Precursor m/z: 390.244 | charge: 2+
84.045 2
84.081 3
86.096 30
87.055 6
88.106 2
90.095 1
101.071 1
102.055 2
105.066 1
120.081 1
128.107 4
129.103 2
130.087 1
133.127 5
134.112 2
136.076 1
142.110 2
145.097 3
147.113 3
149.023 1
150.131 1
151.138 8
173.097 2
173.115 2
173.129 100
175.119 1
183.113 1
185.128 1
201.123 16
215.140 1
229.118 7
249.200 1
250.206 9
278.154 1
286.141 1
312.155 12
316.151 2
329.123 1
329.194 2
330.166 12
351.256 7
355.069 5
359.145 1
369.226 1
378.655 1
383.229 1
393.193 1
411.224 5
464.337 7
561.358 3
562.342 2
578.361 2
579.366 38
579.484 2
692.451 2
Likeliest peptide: SIDLTVK[+4.0251]
Conf.: very likely
Could also be: SLDLTVK[+4.0251] (long shot)
PTMs: a SILAC label on K7
Monoisotopic mass: 778.4738 Da
Bond coverage: 6 of 6
Labelled peaks, assuming the first: {"151.14": "y1", "250.21": "y2", "351.26": "y3", "464.34": "y4", "579.37": "y5", "692.45": "y6", "201.12": "b2", "316.15": "b3", "133.13": "y1-H2O", "134.11": "y1-NH3", "561.36": "y5-H2O", "562.34": "y5-NH3", "183.11": "b2-H2O", "411.22": "b4-H2O", "173.13": "a2", "215.14": "LT internal", "229.12": "ID internal", "312.16": "DLT-H2O internal", "330.17": "DLT internal", "86.10": "imm. L/I"}

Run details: Sample source (organism): Homo sapiens. Conditions of this sample: strain: HAP1; material: cells; dose: 5 µM; time: 4 hours; extract: diGly (ubiquitin remnant) peptide enrichment. Cleavage enzyme: trypsin. Acquisition details: instrument Q Exactive Plus, fragmentation HCD.